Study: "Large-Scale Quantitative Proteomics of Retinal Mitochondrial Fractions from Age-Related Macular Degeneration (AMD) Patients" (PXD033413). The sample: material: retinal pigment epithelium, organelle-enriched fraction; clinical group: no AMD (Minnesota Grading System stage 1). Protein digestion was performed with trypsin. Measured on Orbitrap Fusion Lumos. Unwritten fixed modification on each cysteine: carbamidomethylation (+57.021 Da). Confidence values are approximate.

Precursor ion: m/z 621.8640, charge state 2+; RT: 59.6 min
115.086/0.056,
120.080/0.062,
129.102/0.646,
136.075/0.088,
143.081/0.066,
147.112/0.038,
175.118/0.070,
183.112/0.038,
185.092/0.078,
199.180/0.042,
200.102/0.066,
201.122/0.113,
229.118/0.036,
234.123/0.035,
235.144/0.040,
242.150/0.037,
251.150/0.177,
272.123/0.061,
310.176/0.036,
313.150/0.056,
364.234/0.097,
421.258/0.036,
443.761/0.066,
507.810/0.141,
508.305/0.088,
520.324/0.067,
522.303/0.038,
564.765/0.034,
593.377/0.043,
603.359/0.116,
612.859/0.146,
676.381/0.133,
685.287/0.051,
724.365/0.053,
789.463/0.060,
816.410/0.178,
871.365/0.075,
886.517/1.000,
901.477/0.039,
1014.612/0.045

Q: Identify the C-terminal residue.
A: R = arginine.

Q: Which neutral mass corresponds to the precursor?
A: It is 1241.713 Da, since (m/z − 1.00728) × 2 gives that value.

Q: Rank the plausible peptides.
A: EVKPLGLTVMR
Match confidence: 99%
Not ruled out: none in contention

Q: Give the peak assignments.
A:
  886.517 y8
  612.859 prec-H2O(2+)
  507.810 y9(2+)
  676.381 y6
  201.122 a2
  175.118 y1
  443.761 y8(2+)
  789.463 y7
  1014.612 y9
  229.118 b2